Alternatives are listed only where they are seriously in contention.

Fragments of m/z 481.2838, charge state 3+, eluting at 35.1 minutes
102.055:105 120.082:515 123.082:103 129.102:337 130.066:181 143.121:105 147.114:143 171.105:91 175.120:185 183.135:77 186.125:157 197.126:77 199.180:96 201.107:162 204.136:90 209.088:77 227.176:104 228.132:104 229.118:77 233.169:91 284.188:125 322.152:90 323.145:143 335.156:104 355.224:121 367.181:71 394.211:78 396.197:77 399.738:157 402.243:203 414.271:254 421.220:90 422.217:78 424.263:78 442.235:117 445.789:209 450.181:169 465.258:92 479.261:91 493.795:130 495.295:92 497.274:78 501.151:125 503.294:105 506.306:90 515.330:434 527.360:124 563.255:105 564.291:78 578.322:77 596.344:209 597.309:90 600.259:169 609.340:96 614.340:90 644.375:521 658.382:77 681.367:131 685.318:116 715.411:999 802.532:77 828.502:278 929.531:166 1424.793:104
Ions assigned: 175.12 (y1 +R), 402.24 (y3 +QV), 515.33 (y4 +L), 644.38 (y5 +E), 715.41 (y6 +A), 828.50 (y7 +L), 929.53 (y8 +T), 614.34 (b7), 424.26 (b5-H2O), 495.30 (b6-H2O), 596.34 (b7-H2O), 102.06 (imm E)
Candidate peptides:
1. VAIASATLAELQVR, 0.99
Modified residues: none | Elemental formula: C63H112N18O20 | Share of listed intensity explained: 34% | Backbone bonds with an ion: 7 of 13 | Protein: rhamnogalacturonan endolyase (E5676_scaffold455G005450, A0A5D3E6J1) | Measured neutral mass: 1440.830 Da

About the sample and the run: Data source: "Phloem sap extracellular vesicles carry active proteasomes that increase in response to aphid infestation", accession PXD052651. The sample was obtained from Cucumis melo var. momordica. Experimental condition: material: phloem sap extracellular vesicles. Digestion protease: trypsin. Acquired on TripleTOF 5600.